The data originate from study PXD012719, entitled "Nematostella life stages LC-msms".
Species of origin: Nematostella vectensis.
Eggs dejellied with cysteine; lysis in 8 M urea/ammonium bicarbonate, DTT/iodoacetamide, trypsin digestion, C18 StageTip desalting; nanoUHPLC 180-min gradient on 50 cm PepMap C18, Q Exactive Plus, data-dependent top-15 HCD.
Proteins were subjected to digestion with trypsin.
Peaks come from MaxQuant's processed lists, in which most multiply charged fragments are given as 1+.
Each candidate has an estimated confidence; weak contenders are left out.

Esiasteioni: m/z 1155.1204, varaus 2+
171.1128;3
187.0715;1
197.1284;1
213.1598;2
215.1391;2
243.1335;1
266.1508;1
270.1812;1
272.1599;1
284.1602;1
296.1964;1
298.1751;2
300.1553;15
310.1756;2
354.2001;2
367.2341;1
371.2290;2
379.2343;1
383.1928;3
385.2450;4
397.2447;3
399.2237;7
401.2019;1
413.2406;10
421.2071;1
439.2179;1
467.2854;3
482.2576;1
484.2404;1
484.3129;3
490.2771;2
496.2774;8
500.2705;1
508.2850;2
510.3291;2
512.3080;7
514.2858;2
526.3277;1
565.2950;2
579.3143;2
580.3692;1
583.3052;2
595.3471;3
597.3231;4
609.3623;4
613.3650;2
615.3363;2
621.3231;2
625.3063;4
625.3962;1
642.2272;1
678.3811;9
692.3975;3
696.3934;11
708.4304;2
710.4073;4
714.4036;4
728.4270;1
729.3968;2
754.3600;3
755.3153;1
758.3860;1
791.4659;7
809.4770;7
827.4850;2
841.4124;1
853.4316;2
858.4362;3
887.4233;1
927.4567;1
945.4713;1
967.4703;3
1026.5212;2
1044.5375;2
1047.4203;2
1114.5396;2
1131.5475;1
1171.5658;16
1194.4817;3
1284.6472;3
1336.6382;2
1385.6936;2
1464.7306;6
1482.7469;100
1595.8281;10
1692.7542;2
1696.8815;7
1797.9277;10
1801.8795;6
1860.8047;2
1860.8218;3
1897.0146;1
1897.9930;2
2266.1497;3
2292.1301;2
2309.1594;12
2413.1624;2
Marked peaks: 171.1128 is b2 | 187.0715 is GE internal | 197.1284 is TI-H2O internal | 213.1598 is IV internal | 215.1391 is TI internal | 243.1335 is EI internal | 272.1599 is a3 | 300.1553 is b3 | 310.1756 is y2 | 385.2450 is a4 | 399.2237 is GEIV internal | 413.2406 is b4 | 421.2071 is y3-H2O | 439.2179 is y3 | 484.3129 is a5 | 512.3080 is b5 | 595.3471 is b6-H2O | 696.3934 is b7-H2O | 714.4036 is b7 | 754.3600 is y6 | 809.4770 is b8-H2O | 827.4850 is b8 | 853.4316 is y7 | 967.4703 is y8 | 1114.5396 is y9 | 1171.5658 is y10 | 1284.6472 is y11 | 1385.6936 is y12 | 1464.7306 is y13-H2O | 1482.7469 is y13 | 1595.8281 is y14 | 1696.8815 is y15 | 1797.9277 is y16 | 1897.0146 is y17
Top candidate: LGEIVTTIPTIGFNVESVEYK (prob. 0.99)
Modifications: none
Calculated monoisotopic mass: 2308.2202 Da
Matched intensity: 62%
Neutral mass: 2308.226 Da